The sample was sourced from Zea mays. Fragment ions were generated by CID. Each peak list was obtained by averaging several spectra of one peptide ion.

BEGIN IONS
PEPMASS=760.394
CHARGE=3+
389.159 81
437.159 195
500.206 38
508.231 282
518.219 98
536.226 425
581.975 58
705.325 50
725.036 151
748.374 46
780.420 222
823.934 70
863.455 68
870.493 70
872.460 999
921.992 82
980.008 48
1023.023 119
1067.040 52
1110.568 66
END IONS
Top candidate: FSSDVPSPPSHTAVGGQASLLPK [good]
Modified residues: none
Elemental formula: C101H159N27O33
Calculated monoisotopic mass: 2278.1594 Da
Share of listed intensity explained: 86%
Residues whose order the peaks leave open: F1-S2, S3-D4, P8-V14, G15-K23
Annotation: y9 at 870.493; y16++ at 780.420; y17++ at 823.934; y18++ at 872.460; y19++ at 921.992; y21++ at 1023.023; b4 at 437.159; b5 at 536.226; b14++ at 705.325; y18-H2O++ at 863.455; b5-H2O at 518.219; a5 at 508.231; int(SSDV) at 389.159